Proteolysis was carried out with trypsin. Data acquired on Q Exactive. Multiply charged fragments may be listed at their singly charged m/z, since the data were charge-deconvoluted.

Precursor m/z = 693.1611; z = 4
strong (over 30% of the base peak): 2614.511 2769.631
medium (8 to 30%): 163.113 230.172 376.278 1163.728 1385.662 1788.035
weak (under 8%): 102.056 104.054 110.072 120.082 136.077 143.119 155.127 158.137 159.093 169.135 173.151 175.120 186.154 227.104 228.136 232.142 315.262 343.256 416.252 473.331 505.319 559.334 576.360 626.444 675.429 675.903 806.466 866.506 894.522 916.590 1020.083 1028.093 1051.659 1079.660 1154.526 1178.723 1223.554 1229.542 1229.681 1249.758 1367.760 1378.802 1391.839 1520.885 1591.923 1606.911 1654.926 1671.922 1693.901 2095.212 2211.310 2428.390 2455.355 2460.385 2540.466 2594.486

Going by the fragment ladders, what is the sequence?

A precursor at m/z 693.1611 with charge 4+ means a neutral mass of 2768.615 Da.

In the y series, reading runs from the C-terminus and begins at water plus a proton (19.018):
y1 376.278: +357.260 = K(+229.16)
y2 505.319: +129.041 = E
y3 576.360: +71.041 = A
y4 675.429: +99.069 = V
y5 806.466: +131.037 = M
y6 1163.728: +357.262 = K(+229.16)
y8 1391.839: +228.111 = perhaps D + L/I, or E + V, or M + P (order unknown)
y9 1520.885: +129.046 = E
y10 1591.923: +71.038 = A
y ion 2211.310: +619.387 = an unassigned stretch
Intact peptide (MH+) less the final y ion: 558.31 = an unassigned stretch

b series | from N-terminus | start H+ (1.007):
b1 343.256: +342.249 = L/I with the terminal +229.16
b3 559.334: +216.078 = perhaps D + T, or E + S (order unknown)
b4 916.590: +357.256 = K(+229.16)
b5 1079.660: +163.070 = Y
b6 1178.723: +99.063 = V
b7 1249.758: +71.035 = A
b8 1378.802: +129.044 = E
b10 1606.911: +228.109 = perhaps D + L/I, or E + V, or M + P (order unknown)
b12 2095.212: +488.301 = perhaps K(+229.16) + M (order unknown)

Result: [TMT6plex]-L{216.078}K[TMT6plex]YVAE{228.109}K[TMT6plex]MVAEK[TMT6plex], incomplete where a mass is shown. L stands for leucine or isoleucine, which have the same mass.

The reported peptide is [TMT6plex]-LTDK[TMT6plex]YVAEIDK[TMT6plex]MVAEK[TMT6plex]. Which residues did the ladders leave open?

- TD: calculated 216.075, observed 216.078
- ID: calculated 228.111, observed 228.109
Calculated mass 2768.617 Da; observed 2768.615 Da.

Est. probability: 0.99
Matched peaks: 376.278 [y1]; 505.319 [y2]; 576.360 [y3]; 675.429 [y4]; 806.466 [y5]; 1163.728 [y6]; 1391.839 [y8]; 1520.885 [y9]; 1591.923 [y10]; 2211.310 [y13]; 343.256 [b1]; 559.334 [b3]; 916.590 [b4]; 1079.660 [b5]; 1178.723 [b6]; 1249.758 [b7]; 1378.802 [b8]; 1606.911 [b10]; 2095.212 [b12]; 315.262 [a1]; 1051.659 [a5]; 2769.631 [parent]; 102.056 [imm(E)]; 104.054 [imm(M)]; 136.077 [imm(Y)]; 230.172 [intact tag]